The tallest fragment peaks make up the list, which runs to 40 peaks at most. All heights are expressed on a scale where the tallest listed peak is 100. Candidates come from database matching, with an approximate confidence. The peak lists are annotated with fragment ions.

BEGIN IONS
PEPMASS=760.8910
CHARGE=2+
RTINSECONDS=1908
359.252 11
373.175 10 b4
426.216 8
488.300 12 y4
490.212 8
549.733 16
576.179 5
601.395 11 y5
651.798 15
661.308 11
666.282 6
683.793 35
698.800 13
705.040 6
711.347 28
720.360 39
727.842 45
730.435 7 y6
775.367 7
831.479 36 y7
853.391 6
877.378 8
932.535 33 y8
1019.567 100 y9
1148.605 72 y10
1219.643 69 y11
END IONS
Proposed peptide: ATEAESTTELELVK
Posterior probability: 99%
Chemical formula: C64H109N15O27
Precursor error: +3.8 ppm
Cleavages seen: 8 of 13
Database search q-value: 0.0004
Taxon: Arabidopsis thaliana

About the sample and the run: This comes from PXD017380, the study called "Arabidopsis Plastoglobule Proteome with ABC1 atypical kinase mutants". Species of origin: Arabidopsis thaliana. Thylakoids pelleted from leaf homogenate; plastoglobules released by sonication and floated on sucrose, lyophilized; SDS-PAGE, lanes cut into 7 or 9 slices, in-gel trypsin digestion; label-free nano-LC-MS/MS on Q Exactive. Conditions of this sample: strain: Col-0; time: 2.5 weeks growth; medium: soil, 16 hour photoperiod. The proteins had been digested by trypsin. The measurements were made on Q Exactive.